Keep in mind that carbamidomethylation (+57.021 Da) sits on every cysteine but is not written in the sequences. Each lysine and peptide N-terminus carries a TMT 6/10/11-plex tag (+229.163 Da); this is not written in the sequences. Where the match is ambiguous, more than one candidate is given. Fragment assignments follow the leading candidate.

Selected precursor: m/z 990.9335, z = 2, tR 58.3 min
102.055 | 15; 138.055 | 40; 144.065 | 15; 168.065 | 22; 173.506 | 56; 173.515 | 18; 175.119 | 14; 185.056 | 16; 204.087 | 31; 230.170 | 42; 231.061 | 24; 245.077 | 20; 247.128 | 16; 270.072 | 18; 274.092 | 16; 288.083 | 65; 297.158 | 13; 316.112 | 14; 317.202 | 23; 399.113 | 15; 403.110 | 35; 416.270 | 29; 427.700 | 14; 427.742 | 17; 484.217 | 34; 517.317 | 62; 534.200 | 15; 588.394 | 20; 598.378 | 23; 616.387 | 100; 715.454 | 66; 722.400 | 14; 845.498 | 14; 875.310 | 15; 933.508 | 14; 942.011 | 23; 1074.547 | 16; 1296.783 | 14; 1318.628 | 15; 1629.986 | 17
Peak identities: y2 (247.128), y5 (534.200), b1 (317.202), b2 (416.270), b3 (517.317), b4 (616.387), b5 (715.454), b8 (1074.547), b10 (1318.628), b4-H2O (598.378), a4 (588.394), int. DGD (288.083), int. DGDD (403.110), immonium E (102.055), whole tag (230.170)
Suggested sequence: SVTVVEDDEDEDGDDL
Confidence: 0.99
Alternatives: none
Modified residues: only the fixed ones; Calculated mass: 1979.8534 Da; Cleavages seen: 9 of 15; Source protein: Prelamin-A/C (LMNA, P02545); Taxon: Homo sapiens; Termini: one end was not made by the enzyme; Stretches of unproven order: E6-D8, E9-D10, D12-D14, D15-L16

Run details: Biological source: Homo sapiens. Conditions of this sample: material: pituitary tumour tissue; clinical group: non-functioning pituitary tumour; extract: TiO2 phosphopeptide enrichment; tmt channels: non-invasive/non-recurrent (126), invasive (127, 129), recurrent (130); fraction: bRPLC fraction 2. Protease for the digest: trypsin. Peptides were fragmented with HCD and the spectra were recorded on LTQ Orbitrap.